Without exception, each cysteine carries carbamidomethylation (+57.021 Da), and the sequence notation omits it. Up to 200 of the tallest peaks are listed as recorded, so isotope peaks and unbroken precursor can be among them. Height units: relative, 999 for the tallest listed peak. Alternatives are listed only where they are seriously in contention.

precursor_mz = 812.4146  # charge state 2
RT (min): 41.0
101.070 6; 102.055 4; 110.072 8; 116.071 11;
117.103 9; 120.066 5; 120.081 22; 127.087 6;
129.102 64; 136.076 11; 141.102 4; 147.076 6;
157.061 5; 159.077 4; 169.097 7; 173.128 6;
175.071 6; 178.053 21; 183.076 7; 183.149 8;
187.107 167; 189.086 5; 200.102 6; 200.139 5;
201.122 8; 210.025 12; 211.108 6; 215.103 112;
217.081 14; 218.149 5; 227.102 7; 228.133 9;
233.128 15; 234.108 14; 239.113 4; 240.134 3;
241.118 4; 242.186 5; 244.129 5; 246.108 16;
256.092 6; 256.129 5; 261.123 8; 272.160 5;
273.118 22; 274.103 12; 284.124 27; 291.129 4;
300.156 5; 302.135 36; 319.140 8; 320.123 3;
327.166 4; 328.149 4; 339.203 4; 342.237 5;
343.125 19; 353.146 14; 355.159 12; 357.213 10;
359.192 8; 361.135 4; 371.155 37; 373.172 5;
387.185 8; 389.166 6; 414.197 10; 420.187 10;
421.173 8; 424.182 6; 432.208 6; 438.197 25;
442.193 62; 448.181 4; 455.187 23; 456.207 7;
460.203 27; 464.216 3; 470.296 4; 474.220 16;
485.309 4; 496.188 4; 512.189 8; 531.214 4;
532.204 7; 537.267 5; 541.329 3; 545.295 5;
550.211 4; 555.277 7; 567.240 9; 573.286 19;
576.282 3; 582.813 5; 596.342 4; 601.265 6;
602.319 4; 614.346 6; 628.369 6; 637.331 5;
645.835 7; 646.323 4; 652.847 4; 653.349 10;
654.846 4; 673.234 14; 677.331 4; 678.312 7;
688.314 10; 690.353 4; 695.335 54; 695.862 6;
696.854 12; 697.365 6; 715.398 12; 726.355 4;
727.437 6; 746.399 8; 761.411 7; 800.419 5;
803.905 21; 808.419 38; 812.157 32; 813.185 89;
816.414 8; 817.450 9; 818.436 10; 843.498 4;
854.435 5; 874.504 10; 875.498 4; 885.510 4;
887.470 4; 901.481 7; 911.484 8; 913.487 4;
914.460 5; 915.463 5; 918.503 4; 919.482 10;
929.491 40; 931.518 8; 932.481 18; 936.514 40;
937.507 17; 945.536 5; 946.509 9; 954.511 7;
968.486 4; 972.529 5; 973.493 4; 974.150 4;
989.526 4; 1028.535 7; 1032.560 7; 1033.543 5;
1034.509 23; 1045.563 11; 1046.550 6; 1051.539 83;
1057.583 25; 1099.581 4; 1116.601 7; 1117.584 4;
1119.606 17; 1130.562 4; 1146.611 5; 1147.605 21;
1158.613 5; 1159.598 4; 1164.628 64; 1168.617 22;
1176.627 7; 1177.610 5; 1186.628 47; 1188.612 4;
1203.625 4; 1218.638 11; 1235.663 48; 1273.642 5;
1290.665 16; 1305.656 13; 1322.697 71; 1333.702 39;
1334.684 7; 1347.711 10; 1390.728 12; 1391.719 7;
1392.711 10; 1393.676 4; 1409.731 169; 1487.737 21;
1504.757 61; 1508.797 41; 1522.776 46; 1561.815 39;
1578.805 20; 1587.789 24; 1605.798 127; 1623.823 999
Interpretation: DVSSALDKLKEFGNT, near certain
PTMs: none
Cleavages seen: 14 of 14
From protein: Apolipoprotein C-I (APOC1, P02654)
Species: Homo sapiens
Residues the ladder does not order: none
Explained peaks: y1-H2O = 102.055, y1 = 120.066, F immonium = 120.081, SS-CO internal = 147.076, SS-H2O internal = 157.061, SA internal = 159.077, SS internal = 175.071, a2 = 187.107, b2 = 215.103, y2-NH3 = 217.081, y2 = 234.108, KL internal = 242.186, DK internal = 244.129, SSA internal = 246.108, SAL internal = 272.160, y3-H2O = 273.118, y3-NH3 = 274.103, b3-H2O = 284.124, y3 = 291.129, ALD internal = 300.156, b3 = 302.135, FGN internal = 319.140, LDK internal = 357.213, SSAL internal = 359.192, b4-H2O = 371.155, SALD internal = 387.185, b4 = 389.166, y4-H2O = 420.187, y4-NH3 = 421.173, a5 = 432.208, y4 = 438.197, b5-H2O = 442.193, EFGN internal = 448.181, b5 = 460.203, LDKL internal = 470.296, DKLK internal = 485.309, a6 = 545.295, y5-NH3 = 550.211, b6-H2O = 555.277, y5 = 567.240, b6 = 573.286, y10++ = 582.813, y12-H2O++ = 652.847, y6-H2O = 677.331, y6-NH3 = 678.312, b7 = 688.314, y6 = 695.335, b13++ = 695.862, y13-NH3++ = 696.854, p-NH3++ = 803.905, y7 = 808.419, b8 = 816.414, b9-H2O = 911.484, y8-H2O = 918.503, y8-NH3 = 919.482, b9 = 929.491, y8 = 936.514, y9-NH3 = 1034.509, y9 = 1051.539, b10 = 1057.583, y10-H2O = 1146.611, y10-NH3 = 1147.605, y10 = 1164.628, b11-H2O = 1168.617, b11 = 1186.628, y11-NH3 = 1218.638, y11 = 1235.663, y12-NH3 = 1305.656, y12 = 1322.697, b12 = 1333.702, b13 = 1390.728, b13 M+1 = 1391.719, y13-NH3 = 1392.711, y13 = 1409.731, b14-NH3 = 1487.737, b14 = 1504.757, y14 = 1508.797, p = 1623.823

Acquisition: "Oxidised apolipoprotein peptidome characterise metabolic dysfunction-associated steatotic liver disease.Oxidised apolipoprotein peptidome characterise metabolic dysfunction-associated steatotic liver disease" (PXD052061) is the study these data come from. Biological source: Homo sapiens. Sample conditions: material: serum. No digest: the peptides were measured without adding a protease. Instrument of acquisition: Q Exactive.